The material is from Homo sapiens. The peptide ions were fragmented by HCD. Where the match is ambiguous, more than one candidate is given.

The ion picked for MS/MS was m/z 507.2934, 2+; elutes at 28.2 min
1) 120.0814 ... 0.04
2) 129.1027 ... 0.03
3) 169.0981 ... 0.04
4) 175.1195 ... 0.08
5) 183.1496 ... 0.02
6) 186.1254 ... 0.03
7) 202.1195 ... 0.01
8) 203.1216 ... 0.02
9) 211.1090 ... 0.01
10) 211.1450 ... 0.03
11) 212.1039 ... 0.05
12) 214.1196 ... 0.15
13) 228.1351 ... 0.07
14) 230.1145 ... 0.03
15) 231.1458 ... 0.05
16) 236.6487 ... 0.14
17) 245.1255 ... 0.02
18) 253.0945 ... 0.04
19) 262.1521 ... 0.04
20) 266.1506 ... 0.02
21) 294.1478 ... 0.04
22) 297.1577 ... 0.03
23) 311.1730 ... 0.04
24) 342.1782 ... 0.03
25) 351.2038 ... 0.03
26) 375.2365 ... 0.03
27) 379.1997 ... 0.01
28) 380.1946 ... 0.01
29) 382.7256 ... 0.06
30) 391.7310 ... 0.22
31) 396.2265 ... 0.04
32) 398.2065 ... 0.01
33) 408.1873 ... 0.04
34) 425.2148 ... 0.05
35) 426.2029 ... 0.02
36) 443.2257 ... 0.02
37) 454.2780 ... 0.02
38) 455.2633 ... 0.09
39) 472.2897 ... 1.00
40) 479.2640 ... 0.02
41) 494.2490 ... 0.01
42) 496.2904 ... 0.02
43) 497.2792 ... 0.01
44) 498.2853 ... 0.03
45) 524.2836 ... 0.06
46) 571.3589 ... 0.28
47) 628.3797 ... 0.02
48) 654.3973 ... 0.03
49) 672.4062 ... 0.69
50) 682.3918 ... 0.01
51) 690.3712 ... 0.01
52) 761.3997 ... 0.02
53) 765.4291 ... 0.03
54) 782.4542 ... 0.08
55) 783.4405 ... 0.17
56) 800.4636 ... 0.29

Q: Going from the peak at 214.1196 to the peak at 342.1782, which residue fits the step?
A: The residue mass of glutamine (Q) is 128.0586, which matches the gap of 128.0586.

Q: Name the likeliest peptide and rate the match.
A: (carb)-AVQTVPLSR
Probability: 99%

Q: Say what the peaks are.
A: 175.1195: y(1), 262.1521: y(2), 375.2365: y(3), 472.2897: y(4), 236.6487: y(4)^2+, 571.3589: y(5), 672.4062: y(6), 800.4636: y(7), 214.1196: b(2), 342.1782: b(3), 443.2257: b(4), 245.1255: y(2)-NH3, 454.2780: y(4)-H2O, 455.2633: y(4)-NH3, 228.1351: y(4)-NH3^2+, 654.3973: y(6)-H2O, 782.4542: y(7)-H2O, 783.4405: y(7)-NH3, 391.7310: y(7)-H2O^2+, 425.2148: b(4)-H2O, 426.2029: b(4)-NH3, 524.2836: b(5)-H2O, 186.1254: a(2), 498.2853: p-H2O^2+, 183.1496: internal PL-CO, 202.1195: internal QT-CO, 211.1450: internal PL, 212.1039: internal QT-H2O, 230.1145: internal QT

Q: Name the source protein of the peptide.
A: Chorionic somatomammotropin hormone-like 1 (CSHL1, Q14406), residues 26 to 34; it is shared, with other genes numbering 2.

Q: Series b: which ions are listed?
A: b2, b3 and b4.

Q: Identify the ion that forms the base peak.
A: The peak at m/z 472.2897 belongs to y(4), i.e. the last 4 residues (PLSR), charge 1+.